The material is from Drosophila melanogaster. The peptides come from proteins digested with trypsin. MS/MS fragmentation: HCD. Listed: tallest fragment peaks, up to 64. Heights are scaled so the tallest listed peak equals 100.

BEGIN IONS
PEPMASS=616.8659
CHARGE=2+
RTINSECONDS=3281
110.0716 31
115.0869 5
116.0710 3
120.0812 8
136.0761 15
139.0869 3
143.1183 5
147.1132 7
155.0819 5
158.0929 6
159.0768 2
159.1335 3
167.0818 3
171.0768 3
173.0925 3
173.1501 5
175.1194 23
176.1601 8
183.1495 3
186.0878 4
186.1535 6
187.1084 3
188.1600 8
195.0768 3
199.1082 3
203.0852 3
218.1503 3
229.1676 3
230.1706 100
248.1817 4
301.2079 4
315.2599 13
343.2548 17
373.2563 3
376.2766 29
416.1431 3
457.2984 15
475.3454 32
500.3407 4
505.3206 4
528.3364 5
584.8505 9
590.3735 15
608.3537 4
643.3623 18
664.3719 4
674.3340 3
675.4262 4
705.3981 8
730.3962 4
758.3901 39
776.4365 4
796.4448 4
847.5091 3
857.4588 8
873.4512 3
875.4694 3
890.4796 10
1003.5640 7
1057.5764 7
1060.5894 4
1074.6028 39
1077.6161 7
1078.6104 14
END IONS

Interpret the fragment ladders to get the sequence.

From precursor m/z 616.8659 and charge 2+, the neutral mass comes to 1231.717 Da.

y fragments, read from the C-terminus, starting with one water and one proton (19.018):
y1 376.2766: +357.2588 = K(+229.16)
y2 475.3454: +99.0688 = V
y3 590.3735: +115.0281 = D
y4 705.3981: +115.0246 = D
y5 776.4365: +71.0384 = A
y6 890.4796: +114.0431 = N
Difference between MH+ and the last y ion: 342.24 = L/I with the terminal +229.16

b ions: N-terminus first, starting mass one proton (1.007):
b1 343.2548: +342.2475 = L/I with the terminal +229.16
b2 457.2984: +114.0436 = N
b3 528.3364: +71.0380 = A
b4 643.3623: +115.0259 = D
b5 758.3901: +115.0278 = D
b6 857.4588: +99.0687 = V
Beyond the last b ion, up to the whole peptide (MH+, less water): 357.26 = K(+229.16)

Peptide: [TMT6plex]-LNADDVK[TMT6plex] | calculated mass: 1231.718 Da. Caveat: nothing in these steps tells L from I.

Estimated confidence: almost certain, 99%
Peak labels: y1 at 376.2766; y2 at 475.3454; y3 at 590.3735; y4 at 705.3981; y5 at 776.4365; y6 at 890.4796; b1 at 343.2548; b2 at 457.2984; b3 at 528.3364; b4 at 643.3623; b5 at 758.3901; b6 at 857.4588; y6-17 at 873.4512; a1 at 315.2599; a3 at 500.3407; a5 at 730.3962; p-17^2 at 608.3537; int NADD at 416.1431; cleaved tag at 230.1706